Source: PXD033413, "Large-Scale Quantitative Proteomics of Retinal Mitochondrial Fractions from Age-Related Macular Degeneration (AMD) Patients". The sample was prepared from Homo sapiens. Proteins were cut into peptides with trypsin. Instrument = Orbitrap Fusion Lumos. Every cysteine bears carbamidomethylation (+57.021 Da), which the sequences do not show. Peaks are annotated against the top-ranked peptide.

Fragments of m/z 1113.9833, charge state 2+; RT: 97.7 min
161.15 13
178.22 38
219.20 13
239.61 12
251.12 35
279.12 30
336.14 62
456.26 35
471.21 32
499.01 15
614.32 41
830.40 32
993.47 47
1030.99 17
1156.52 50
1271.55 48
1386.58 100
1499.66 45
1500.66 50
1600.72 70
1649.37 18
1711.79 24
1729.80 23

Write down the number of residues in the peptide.
19 residues long.

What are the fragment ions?
456.26 is y4, 614.32 is y6, 830.40 is y8, 993.47 is y9, 1156.52 is y10, 1271.55 is y11, 1386.58 is y12, 1499.66 is y13, 1600.72 is y14, 279.12 is b2, 336.14 is b3, 251.12 is a2, 1500.66 is y13 M+1

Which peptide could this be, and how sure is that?
MFGYQTIDDYYTDASPSPR (0.99)

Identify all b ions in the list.
b2 and b3.

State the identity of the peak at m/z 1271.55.
The ion observed at m/z 1271.55 is y11. It represents the last 11 residues (DYYTDASPSPR), charge 1+.

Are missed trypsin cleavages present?
No site was missed.

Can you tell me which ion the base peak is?
The peak at m/z 1386.58 is assigned to y12, which represents the last 12 residues (DDYYTDASPSPR), charge 1+.